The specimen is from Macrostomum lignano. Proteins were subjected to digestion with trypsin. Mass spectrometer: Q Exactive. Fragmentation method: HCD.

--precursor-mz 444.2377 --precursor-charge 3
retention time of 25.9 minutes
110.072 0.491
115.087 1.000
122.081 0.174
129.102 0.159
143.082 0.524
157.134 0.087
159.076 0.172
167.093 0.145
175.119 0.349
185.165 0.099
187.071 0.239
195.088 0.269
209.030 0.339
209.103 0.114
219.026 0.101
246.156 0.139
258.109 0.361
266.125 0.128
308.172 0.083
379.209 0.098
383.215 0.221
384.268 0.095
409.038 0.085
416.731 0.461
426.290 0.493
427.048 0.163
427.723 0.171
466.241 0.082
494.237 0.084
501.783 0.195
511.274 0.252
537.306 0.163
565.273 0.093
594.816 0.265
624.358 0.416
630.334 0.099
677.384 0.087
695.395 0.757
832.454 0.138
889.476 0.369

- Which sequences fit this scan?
  AADALGHALQHAR
Match confidence: 0.99

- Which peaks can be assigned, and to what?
  110.072 = imm(H) | 115.087 = a2 | 143.082 = b2 | 159.076 = int AD-CO | 167.093 = int GH-CO | 175.119 = y1 | 187.071 = int AD | 195.088 = int GH | 209.103 = int HA | 246.156 = y2 | 258.109 = b3 | 266.125 = int QH | 308.172 = int LGH | 379.209 = int LQH | 383.215 = y3 | 416.731 = y7++ | 501.783 = y9++ | 511.274 = y4 | 537.306 = y10++ | 594.816 = y11++ | 624.358 = y5 | 630.334 = y12++ | 695.395 = y6 | 832.454 = y7 | 889.476 = y8